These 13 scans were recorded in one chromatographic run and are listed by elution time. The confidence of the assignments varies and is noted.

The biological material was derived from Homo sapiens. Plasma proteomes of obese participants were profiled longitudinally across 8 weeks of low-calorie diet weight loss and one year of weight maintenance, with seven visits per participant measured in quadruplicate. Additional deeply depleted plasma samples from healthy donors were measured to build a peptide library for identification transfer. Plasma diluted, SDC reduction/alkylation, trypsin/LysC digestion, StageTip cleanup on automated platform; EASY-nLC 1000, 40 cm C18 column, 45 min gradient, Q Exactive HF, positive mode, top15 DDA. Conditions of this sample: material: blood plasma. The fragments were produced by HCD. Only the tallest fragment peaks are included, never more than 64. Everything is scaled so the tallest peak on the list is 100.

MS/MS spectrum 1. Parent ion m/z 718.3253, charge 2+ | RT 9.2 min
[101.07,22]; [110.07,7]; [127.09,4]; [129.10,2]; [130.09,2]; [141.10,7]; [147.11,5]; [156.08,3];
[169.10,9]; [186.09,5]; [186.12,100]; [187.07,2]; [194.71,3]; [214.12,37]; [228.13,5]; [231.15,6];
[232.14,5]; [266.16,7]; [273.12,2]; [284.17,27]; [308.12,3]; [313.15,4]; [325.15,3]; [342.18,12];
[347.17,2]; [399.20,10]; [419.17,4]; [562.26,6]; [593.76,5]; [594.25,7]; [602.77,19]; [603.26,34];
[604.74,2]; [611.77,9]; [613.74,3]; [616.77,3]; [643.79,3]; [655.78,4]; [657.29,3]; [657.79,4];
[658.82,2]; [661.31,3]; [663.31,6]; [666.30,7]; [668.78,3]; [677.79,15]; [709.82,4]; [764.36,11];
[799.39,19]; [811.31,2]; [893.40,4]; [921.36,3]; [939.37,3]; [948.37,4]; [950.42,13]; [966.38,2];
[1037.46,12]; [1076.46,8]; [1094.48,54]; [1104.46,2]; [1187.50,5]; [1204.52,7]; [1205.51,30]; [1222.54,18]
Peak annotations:
147.11,y1
284.17,y2
562.26,y4
663.31,y5
764.36,y6
893.40,y7
950.42,y8
1094.48,y10
1222.54,y11
611.77,y11²⁺
661.31,y12²⁺
214.12,b2
342.18,b3
399.20,b4
1037.46,b10
129.10,y1-H2O
130.09,y1-NH3
266.16,y2-H2O
1076.46,y10-H2O
1204.52,y11-H2O
1205.51,y11-NH3
602.77,y11-H2O²⁺
603.26,y11-NH3²⁺
325.15,b3-NH3
186.12,a2
709.82,parent-NH3²⁺
186.09,int QG
187.07,int GE
228.13,int VQ
273.12,int QGS
101.07,imm. Q
110.07,imm. H
Best match: NVQGSGETTYDHK (prob. 99%)
Precursor mass error: -1.0 ppm; Precursor neutral mass: 1434.636 Da

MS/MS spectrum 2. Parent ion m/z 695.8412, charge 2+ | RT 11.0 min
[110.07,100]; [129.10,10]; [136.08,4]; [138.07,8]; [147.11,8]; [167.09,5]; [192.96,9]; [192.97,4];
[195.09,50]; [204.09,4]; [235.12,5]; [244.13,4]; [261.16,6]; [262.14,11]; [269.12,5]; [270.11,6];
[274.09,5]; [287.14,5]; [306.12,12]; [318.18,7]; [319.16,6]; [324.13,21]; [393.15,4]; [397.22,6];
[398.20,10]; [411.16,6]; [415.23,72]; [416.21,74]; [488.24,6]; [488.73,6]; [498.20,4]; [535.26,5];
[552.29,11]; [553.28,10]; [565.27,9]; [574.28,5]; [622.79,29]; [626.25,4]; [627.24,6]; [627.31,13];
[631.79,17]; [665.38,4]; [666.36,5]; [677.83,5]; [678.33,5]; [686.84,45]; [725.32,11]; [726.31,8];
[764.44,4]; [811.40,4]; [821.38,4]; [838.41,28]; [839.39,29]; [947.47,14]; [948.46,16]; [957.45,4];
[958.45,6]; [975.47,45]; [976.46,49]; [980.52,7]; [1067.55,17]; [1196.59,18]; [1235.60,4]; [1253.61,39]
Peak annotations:
147.11,y1
261.16,y2
318.18,y3
415.23,y4
552.29,y5
665.38,y6
764.44,y7
980.52,y9
1067.55,y10
1196.59,y11
1253.61,y12
627.31,y12²⁺
195.09,b2
324.13,b3
411.16,b4
498.20,b5
627.24,b6
726.31,b7
839.39,b8
976.46,b9
488.73,b9²⁺
622.79,b12²⁺
129.10,y1-H2O
244.13,y2-NH3
397.22,y4-H2O
398.20,y4-NH3
535.26,y5-NH3
1235.60,y12-H2O
306.12,b3-H2O
393.15,b4-H2O
821.38,b8-H2O
958.45,b9-H2O
167.09,a2
811.40,a8
948.46,a9
686.84,parent-H2O²⁺
235.12,int HP
269.12,int PGN
110.07,imm. H
Best match: HGESSQ(+0.98)VLHPGNK (prob. 90%); HGESSQVLHPGN(+0.98)K (prob. 5%)
Precursor mass error: +3.0 ppm; Precursor neutral mass: 1389.668 Da

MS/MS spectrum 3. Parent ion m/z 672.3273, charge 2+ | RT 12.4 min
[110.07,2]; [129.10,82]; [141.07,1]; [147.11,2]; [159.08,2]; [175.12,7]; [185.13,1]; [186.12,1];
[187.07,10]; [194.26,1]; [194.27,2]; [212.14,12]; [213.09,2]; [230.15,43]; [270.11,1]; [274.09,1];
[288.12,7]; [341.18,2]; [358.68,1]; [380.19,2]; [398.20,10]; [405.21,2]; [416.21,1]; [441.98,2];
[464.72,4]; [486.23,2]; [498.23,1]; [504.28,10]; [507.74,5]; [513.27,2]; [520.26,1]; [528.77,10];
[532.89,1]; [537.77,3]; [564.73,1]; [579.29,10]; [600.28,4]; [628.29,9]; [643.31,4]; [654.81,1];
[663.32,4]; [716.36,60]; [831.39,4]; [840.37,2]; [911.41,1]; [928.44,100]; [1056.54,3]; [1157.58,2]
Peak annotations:
175.12,y1
405.21,y3
504.28,y4
716.36,y6
358.68,y6²⁺
831.39,y7
928.44,y8
464.72,y8²⁺
1056.54,y9
528.77,y9²⁺
1157.58,y10
579.29,y10²⁺
187.07,b2
288.12,b3
416.21,b4
513.27,b5
628.29,b6
840.37,b8
911.41,y8-NH3
520.26,y9-NH3²⁺
270.11,b3-H2O
398.20,b4-H2O
159.08,a2
663.32,parent-H2O²⁺
212.14,int TK-H2O
213.09,int PD
230.15,int TK
341.18,int KPD
Best match: GETKPDPDVTER (prob. 99%)
Precursor mass error: +2.7 ppm; Precursor neutral mass: 1342.640 Da

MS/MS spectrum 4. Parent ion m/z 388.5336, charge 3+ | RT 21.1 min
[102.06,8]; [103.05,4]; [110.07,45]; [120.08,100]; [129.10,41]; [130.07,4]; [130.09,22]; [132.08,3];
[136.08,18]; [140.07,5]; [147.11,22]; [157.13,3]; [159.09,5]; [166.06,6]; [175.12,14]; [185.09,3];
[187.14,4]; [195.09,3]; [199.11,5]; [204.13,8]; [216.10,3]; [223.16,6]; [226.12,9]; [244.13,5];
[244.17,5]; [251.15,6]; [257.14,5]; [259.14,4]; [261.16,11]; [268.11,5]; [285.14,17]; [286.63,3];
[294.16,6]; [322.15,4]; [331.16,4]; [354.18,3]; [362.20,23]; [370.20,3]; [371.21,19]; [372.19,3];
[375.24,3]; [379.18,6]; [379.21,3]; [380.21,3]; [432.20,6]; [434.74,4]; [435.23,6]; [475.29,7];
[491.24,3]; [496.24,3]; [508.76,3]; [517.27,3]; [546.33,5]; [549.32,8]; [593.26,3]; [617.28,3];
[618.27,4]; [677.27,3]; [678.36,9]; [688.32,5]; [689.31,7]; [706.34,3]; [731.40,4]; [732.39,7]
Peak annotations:
147.11,y1
261.16,y2
362.20,y3
475.29,y4
546.33,y5
732.39,y7
435.23,y8²⁺
508.76,y9²⁺
432.20,b3
618.27,b5
689.31,b6
129.10,y1-H2O
130.09,y1-NH3
244.13,y2-NH3
195.09,int HG
216.10,int TN
257.14,int FH-CO
285.14,int FH
110.07,imm. H
120.08,imm. F
Best match: FFHGQ(+0.98)ALTNK (prob. 99%)
Precursor mass error: +1.6 ppm; Precursor neutral mass: 1162.579 Da

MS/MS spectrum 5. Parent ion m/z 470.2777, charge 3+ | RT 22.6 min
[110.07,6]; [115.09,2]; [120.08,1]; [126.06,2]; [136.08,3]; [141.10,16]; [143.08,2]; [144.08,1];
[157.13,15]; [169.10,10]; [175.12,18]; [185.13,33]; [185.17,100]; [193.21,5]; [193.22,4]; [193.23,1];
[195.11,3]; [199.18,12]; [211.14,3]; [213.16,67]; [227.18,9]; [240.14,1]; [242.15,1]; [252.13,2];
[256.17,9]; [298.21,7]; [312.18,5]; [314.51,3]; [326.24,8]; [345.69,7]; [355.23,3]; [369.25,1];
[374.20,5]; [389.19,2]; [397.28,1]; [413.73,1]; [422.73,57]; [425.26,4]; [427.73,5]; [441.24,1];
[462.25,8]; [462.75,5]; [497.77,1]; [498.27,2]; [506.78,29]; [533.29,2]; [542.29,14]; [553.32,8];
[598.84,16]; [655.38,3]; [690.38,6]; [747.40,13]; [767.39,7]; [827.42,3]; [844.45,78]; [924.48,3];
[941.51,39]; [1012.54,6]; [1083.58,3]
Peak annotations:
175.12,y1
312.18,y2
425.26,y3
553.32,y4
690.38,y5
345.69,y5²⁺
747.40,y6
374.20,y6²⁺
844.45,y7
422.73,y7²⁺
941.51,y8
1012.54,y9
506.78,y9²⁺
1083.58,y10
542.29,y10²⁺
598.84,y11²⁺
655.38,y12²⁺
213.16,b2
326.24,b3
397.28,b4
827.42,y7-NH3
924.48,y8-NH3
462.75,y8-NH3²⁺
185.17,a2
115.09,int AA-CO
141.10,int AP-CO
143.08,int AA
157.13,int LA-CO
169.10,int AP
185.13,int LA
195.11,int PP
199.18,int LL-CO
227.18,int LL
240.14,int AAP
242.15,int QL
252.13,int PPG
256.17,int LAA
298.21,int LLA
369.25,int LLAA
389.19,int PPGH
533.29,int PGHQL
110.07,imm. H
Best match: VLLAAPPGHQLHR (prob. 99%)
Precursor mass error: +1.0 ppm; Precursor neutral mass: 1407.811 Da

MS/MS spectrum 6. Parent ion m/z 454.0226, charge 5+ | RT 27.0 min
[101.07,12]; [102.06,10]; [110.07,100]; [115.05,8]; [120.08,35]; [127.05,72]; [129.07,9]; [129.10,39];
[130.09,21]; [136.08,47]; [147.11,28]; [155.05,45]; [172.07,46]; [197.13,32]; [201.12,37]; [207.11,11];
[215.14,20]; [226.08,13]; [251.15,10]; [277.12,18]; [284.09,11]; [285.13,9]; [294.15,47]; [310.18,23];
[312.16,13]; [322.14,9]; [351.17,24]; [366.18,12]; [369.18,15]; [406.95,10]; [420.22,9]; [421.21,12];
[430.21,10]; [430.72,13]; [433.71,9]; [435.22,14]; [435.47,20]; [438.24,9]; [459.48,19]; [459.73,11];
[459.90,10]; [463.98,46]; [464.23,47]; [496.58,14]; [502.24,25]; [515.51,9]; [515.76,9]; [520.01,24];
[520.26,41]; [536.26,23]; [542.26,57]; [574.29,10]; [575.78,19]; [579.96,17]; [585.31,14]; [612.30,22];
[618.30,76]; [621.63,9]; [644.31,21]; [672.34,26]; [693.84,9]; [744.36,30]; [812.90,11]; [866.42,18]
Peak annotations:
147.11,y1
310.18,y2
438.24,y3
585.31,y4
672.34,y5
866.42,y7
433.71,y7²⁺
502.24,y8²⁺
575.78,y9²⁺
644.31,y10²⁺
693.84,y11²⁺
744.36,y12²⁺
496.58,y12³⁺
812.90,y13²⁺
542.26,y13³⁺
579.96,y14³⁺
618.30,y15³⁺
172.07,b2
129.10,y1-H2O
130.09,y1-NH3
420.22,y3-H2O
421.21,y3-NH3
155.05,b2-NH3
284.09,b3-NH3
201.12,int TV
251.15,int LH
285.13,int HF
366.18,int DLH
101.07,imm. Q
102.06,imm. E
110.07,imm. H
120.08,imm. F
136.08,imm. Y
Best match: GNEIDLHTVHFHGHSFQYK (prob. 99%)
Precursor mass error: +2.2 ppm; Precursor neutral mass: 2265.077 Da

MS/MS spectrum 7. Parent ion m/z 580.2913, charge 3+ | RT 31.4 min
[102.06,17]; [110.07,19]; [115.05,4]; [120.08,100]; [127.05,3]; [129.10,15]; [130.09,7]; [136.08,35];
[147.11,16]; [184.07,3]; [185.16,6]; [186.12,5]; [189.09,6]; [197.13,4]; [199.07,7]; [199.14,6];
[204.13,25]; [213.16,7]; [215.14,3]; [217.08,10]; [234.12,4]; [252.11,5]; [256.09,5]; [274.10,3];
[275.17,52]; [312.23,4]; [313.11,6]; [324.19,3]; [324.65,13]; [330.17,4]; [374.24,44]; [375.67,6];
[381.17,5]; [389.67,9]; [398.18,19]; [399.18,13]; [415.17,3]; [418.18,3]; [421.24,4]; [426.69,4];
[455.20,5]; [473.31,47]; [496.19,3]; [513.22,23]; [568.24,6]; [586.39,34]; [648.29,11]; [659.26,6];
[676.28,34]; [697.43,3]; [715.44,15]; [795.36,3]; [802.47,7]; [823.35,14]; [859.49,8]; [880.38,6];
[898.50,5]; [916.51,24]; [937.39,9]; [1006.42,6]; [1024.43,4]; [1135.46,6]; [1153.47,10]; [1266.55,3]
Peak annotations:
147.11,y1
204.13,y2
275.17,y3
374.24,y4
473.31,y5
586.39,y6
715.44,y7
802.47,y8
859.49,y9
916.51,y10
399.18,b3
513.22,b4
676.28,b5
823.35,b6
880.38,b7
937.39,b8
1024.43,b9
1153.47,b10
1266.55,b11
129.10,y1-H2O
130.09,y1-NH3
186.12,y2-H2O
697.43,y7-H2O
421.24,y9-H2O²⁺
898.50,y10-H2O
381.17,b3-H2O
496.19,b4-NH3
659.26,b5-NH3
1006.42,b9-H2O
1135.46,b10-H2O
568.24,b10-H2O²⁺
234.12,a2
648.29,a5
795.36,a6
115.05,int GG
185.16,int IV-CO
189.09,int SE-CO
199.07,int SE-H2O
199.14,int VV
213.16,int IV
217.08,int SE
252.11,int HN
256.09,int GSE-H2O
274.10,int GSE
312.23,int IVV
330.17,int SEI
415.17,int HNY
102.06,imm. E
110.07,imm. H
120.08,imm. F
136.08,imm. Y
Best match: NFHNYFGGSEIVVAGK (prob. 99%)
Precursor mass error: +2.6 ppm; Precursor neutral mass: 1737.852 Da

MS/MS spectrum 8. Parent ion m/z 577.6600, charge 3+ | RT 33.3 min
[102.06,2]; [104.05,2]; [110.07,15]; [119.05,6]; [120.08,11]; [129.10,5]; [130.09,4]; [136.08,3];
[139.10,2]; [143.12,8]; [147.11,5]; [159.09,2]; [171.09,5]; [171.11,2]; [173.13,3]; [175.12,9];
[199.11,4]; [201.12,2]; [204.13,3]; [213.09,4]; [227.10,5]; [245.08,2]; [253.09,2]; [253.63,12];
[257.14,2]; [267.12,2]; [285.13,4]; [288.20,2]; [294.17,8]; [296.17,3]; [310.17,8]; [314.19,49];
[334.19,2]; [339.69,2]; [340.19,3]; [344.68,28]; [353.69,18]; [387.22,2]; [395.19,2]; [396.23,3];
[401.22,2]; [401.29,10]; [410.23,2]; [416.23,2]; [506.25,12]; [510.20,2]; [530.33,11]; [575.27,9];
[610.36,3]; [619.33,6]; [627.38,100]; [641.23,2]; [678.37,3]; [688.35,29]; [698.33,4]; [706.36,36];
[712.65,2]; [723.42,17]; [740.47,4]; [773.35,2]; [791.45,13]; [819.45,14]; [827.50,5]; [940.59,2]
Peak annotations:
175.12,y1
288.20,y2
401.29,y3
530.33,y4
627.38,y5
314.19,y5²⁺
740.47,y6
827.50,y7
940.59,y8
723.42,y12²⁺
610.36,y5-NH3
102.06,a1
173.13,int LS-CO
199.11,int PE-CO
201.12,int LS
213.09,int PD
227.10,int PE
294.17,int RH
340.19,int IPE
506.25,int RHPD
110.07,imm. H
Best match: (+42.01)-SRRHPDLSIPELLR (prob. 99%)
Precursor mass error: -0.3 ppm; Precursor neutral mass: 1729.958 Da

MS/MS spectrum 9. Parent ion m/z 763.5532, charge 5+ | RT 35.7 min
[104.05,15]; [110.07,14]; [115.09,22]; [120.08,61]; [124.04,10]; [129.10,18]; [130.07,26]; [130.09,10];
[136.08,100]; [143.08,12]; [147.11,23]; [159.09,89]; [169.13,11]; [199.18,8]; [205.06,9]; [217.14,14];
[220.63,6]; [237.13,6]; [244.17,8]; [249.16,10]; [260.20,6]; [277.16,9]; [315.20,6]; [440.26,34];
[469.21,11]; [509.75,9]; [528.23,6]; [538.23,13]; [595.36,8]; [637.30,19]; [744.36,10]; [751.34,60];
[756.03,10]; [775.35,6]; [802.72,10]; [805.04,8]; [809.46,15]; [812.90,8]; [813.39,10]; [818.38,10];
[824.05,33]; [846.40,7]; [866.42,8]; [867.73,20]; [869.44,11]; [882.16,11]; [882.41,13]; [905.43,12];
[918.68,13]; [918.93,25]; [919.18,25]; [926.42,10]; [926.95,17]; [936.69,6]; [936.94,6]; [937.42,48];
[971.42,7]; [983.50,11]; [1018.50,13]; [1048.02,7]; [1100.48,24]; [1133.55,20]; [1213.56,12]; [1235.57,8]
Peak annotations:
147.11,y1
866.42,y7
744.36,y12²⁺
812.90,y13²⁺
869.44,y14²⁺
926.95,y15²⁺
983.50,y16²⁺
1048.02,y17²⁺
1133.55,y19²⁺
756.03,y19³⁺
805.04,y20³⁺
1235.57,y21²⁺
824.05,y21³⁺
867.73,y22³⁺
905.43,y23³⁺
237.13,b2
538.23,b5
637.30,b6
751.34,b7
937.42,b8
469.21,b8²⁺
1100.48,b9
1213.56,b10
129.10,y1-H2O
130.09,y1-NH3
205.06,int GM(+15.99)
249.16,int YL-CO
277.16,int YL
104.05,imm. M
110.07,imm. H
120.08,imm. F
136.08,imm. Y
159.09,imm. W
813.39,y13²⁺ iso1
Best match: HVGDEVNWYLMGM(+15.99)GNEIDLHTVHFHGHSFQYK (prob. 85%); HVGDEVNWYLM(+15.99)GMGNEIDLHTVHFHGHSFQYK (prob. 10%)
Precursor mass error: +1.1 ppm; Precursor neutral mass: 3812.730 Da

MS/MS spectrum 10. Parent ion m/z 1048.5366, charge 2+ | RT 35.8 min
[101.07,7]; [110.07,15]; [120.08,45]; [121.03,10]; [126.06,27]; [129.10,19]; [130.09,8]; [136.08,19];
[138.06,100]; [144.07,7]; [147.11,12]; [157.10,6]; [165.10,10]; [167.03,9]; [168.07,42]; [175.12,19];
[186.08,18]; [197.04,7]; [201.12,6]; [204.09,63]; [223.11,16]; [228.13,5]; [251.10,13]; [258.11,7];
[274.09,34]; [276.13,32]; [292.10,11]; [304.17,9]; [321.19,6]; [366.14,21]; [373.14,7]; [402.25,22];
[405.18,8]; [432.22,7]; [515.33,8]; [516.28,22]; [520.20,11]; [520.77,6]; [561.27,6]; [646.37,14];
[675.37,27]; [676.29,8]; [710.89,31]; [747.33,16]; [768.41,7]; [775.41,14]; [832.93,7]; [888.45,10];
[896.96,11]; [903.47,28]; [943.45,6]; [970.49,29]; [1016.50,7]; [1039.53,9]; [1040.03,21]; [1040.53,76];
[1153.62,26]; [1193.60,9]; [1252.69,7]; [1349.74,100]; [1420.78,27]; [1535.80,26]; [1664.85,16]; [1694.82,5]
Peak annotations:
175.12,y1
402.25,y4
515.33,y5
646.37,y6
775.41,y7
903.47,y8
1040.53,y9
520.77,y9²⁺
1153.62,y10
1252.69,y11
1349.74,y12
675.37,y12²⁺
1420.78,y13
710.89,y13²⁺
1535.80,y14
768.41,y14²⁺
1664.85,y15
832.93,y15²⁺
896.96,y16²⁺
970.49,y17²⁺
157.10,b2
304.17,b3
432.22,b4
561.27,b5
676.29,b6
747.33,b7
943.45,b9
1193.60,b11
1694.82,b15
888.45,y16-NH3²⁺
129.10,a2
1039.53,parent-H2O²⁺
1040.03,parent-NH3²⁺
228.13,int IGG
258.11,int QE
276.13,int FQ
373.14,int QED
405.18,int FQE
520.20,int FQED
101.07,imm. Q
110.07,imm. H
120.08,imm. F
Best match: GVFQEDAPVIHQEMIGGLR (prob. 99%)
Precursor mass error: +3.1 ppm; Precursor neutral mass: 2095.059 Da

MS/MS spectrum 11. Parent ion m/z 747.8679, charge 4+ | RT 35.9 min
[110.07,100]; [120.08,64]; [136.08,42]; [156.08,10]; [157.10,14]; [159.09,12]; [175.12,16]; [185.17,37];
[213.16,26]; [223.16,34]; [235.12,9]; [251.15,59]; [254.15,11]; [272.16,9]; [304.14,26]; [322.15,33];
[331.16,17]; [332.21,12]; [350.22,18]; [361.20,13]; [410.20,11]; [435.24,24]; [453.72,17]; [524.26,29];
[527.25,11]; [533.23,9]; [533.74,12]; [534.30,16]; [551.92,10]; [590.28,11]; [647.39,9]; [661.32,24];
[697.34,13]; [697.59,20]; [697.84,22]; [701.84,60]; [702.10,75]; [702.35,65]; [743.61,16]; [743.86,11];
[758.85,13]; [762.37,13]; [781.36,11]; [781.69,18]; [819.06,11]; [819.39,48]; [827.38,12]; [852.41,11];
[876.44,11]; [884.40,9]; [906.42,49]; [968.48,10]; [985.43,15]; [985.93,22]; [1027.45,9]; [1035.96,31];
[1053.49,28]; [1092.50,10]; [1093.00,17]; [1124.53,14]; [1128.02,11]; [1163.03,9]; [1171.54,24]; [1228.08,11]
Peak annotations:
175.12,y1
361.20,y2
524.26,y3
661.32,y4
331.16,y4²⁺
762.37,y5
819.39,y6
410.20,y6²⁺
906.42,y7
453.72,y7²⁺
1053.49,y8
527.25,y8²⁺
1124.53,y9
758.85,y13²⁺
827.38,y14²⁺
551.92,y14³⁺
884.40,y15²⁺
985.43,y17²⁺
1035.96,y18²⁺
1092.50,y19²⁺
1128.02,y20²⁺
1171.54,y21²⁺
781.36,y21³⁺
1228.08,y22²⁺
819.06,y22³⁺
701.84,y25⁴⁺
322.15,b3
435.24,b4
534.30,b5
647.39,b6
968.48,b19²⁺
1027.45,y18-NH3²⁺
1163.03,y21-NH3²⁺
304.14,b3-H2O
157.10,a2
743.61,parent-NH3⁴⁺
185.17,int LV-CO
213.16,int LV
223.16,int HL-CO
235.12,int PH
251.15,int HL
254.15,int LSA-H2O
272.16,int LSA
350.22,int HLV
110.07,imm. H
120.08,imm. F
136.08,imm. Y
159.09,imm. W
702.10,y25⁴⁺ iso1
702.35,y25⁴⁺ iso2
743.86,parent-NH3⁴⁺ iso1
781.69,y21³⁺ iso1
985.93,y17²⁺ iso1
1093.00,y19²⁺ iso1
Best match: SPHLVLSALTSDNHGATYAFSGTHYWR (prob. 99%)
Precursor mass error: +3.7 ppm; Precursor neutral mass: 2987.442 Da

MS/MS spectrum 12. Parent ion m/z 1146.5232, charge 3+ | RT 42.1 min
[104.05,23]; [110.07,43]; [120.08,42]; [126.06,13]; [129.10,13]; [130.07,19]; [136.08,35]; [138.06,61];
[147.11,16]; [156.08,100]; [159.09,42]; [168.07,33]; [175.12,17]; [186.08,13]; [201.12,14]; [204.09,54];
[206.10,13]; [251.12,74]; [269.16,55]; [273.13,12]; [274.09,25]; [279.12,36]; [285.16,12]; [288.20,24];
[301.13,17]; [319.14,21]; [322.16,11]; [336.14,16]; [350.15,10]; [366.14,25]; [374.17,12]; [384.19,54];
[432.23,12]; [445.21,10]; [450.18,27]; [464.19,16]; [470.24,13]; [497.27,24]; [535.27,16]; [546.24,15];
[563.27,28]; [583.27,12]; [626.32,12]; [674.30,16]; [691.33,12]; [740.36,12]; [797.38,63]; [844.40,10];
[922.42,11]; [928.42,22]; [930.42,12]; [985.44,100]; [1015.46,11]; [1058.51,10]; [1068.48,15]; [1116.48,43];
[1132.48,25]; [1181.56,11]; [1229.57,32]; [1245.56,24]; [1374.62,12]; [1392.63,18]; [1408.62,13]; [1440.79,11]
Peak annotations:
156.08,y1
269.16,y2
384.19,y3
497.27,y4
626.32,y5
740.36,y6
797.38,y7
928.42,y8
985.44,y9
1116.48,y10
1229.57,y11
1392.63,y12
279.12,b2
336.14,b3
450.18,b4
563.27,b5
691.33,b6
930.42,b17²⁺
1374.62,y12-H2O
546.24,b5-NH3
674.30,b6-NH3
844.40,b8-NH3
251.12,a2
535.27,a5
273.13,int NW-CO
285.16,int GNL
301.13,int NW
319.14,int FGN
322.16,int WY-CO
350.15,int WY
432.23,int FGNL
464.19,int NWY
104.05,imm. M
110.07,imm. H
120.08,imm. F
136.08,imm. Y
159.09,imm. W
Best match: MFGNLQGLTM(+15.99)HVGDEVNWYLMGMGNEIDLH (prob. 75%); MFGNLQGLTMHVGDEVNWYLM(+15.99)GMGNEIDLH (prob. 20%)
Precursor neutral mass: 3436.548 Da

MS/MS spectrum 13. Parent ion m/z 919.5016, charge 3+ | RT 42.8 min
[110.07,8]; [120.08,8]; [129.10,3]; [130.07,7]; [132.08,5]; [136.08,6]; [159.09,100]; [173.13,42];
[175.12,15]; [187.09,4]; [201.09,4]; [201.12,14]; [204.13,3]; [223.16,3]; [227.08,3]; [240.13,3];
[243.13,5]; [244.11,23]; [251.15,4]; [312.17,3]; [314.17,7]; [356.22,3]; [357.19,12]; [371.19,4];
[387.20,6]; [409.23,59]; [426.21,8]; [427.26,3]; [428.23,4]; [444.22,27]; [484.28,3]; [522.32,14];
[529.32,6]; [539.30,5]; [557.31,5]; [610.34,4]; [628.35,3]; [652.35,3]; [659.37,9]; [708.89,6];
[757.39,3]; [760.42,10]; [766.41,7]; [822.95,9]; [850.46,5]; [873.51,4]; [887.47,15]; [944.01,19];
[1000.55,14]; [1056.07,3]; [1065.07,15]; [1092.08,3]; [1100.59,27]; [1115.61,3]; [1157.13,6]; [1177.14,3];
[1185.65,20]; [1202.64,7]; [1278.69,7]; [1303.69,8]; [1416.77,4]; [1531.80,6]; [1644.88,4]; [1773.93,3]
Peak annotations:
175.12,y1
409.23,y3
522.32,y4
659.37,y5
760.42,y6
873.51,y7
1115.61,y9
1202.64,y10
1303.69,y11
652.35,y11²⁺
1416.77,y12
708.89,y12²⁺
1531.80,y13
766.41,y13²⁺
1644.88,y14
822.95,y14²⁺
1773.93,y15
887.47,y15²⁺
944.01,y16²⁺
1000.55,y17²⁺
1065.07,y18²⁺
1100.59,y19²⁺
1157.13,y20²⁺
1185.65,y21²⁺
1278.69,y22²⁺
201.12,b2
387.20,b3
444.22,b4
557.31,b5
628.35,b6
757.39,b7
1056.07,y18-H2O²⁺
1092.08,y19-NH3²⁺
1177.14,y21-NH3²⁺
426.21,b4-H2O
539.30,b5-H2O
610.34,b6-H2O
173.13,a2
529.32,a5
201.09,int AE
223.16,int HL-CO
243.13,int EL
244.11,int WG
251.15,int HL
314.17,int LAE
356.22,int ELL
357.19,int LWG
371.19,int GLAE
427.26,int LAEL
428.23,int WGLA
110.07,imm. H
159.09,imm. W
Best match: SLWGLAELLELDLTSNQLTHLPHR (prob. 99%)
Precursor mass error: +6.3 ppm; Precursor neutral mass: 2755.483 Da